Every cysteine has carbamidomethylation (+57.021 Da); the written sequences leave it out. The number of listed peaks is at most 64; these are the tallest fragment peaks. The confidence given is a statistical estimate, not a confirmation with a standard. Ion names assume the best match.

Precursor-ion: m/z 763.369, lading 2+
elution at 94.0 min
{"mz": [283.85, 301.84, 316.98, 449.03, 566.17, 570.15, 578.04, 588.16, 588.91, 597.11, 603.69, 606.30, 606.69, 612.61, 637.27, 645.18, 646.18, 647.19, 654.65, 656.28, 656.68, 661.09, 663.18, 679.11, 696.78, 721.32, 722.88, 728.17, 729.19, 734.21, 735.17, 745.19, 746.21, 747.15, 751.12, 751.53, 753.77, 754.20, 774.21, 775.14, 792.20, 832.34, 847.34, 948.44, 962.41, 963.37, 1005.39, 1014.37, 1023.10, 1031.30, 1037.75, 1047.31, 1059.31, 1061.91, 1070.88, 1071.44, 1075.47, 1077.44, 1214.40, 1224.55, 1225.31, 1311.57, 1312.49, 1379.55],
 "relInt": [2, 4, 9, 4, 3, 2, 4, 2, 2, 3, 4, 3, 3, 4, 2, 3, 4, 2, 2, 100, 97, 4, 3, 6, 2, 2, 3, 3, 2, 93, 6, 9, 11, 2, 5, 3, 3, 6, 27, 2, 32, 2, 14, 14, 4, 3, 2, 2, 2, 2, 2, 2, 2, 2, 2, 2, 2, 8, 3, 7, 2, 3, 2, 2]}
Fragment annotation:
ion	m/z
y5	566.17
y7	734.21
y8	847.34
y9	948.44
y10	1077.44
y11	1224.55
y11(2+)	612.61
b2	301.84
b3	449.03
b4	578.04
b5	679.11
b6	792.20
b9	1047.31
b12	1379.55
y10-18	1059.31
y11-18(2+)	603.69
b5-18	661.09
b6-18	774.21
precursor-18(2+)	754.20
y7 M+1	735.17
b6-18 M+1	775.14
ID: DWFETLPASFNAK
Estimated confidence: almost certain, 99%
Neutral mass: 1524.723 Da

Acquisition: Derived from Rhizobium cf. leguminosarum. Sample conditions: material: whole cell lysate; treatment: sulfoquinovose. Protein cleavage by trypsin. Mass spectrometer: LTQ Orbitrap Elite. Fragmentation method: CID. The fragment scans are low resolution (about ±0.5 m/z).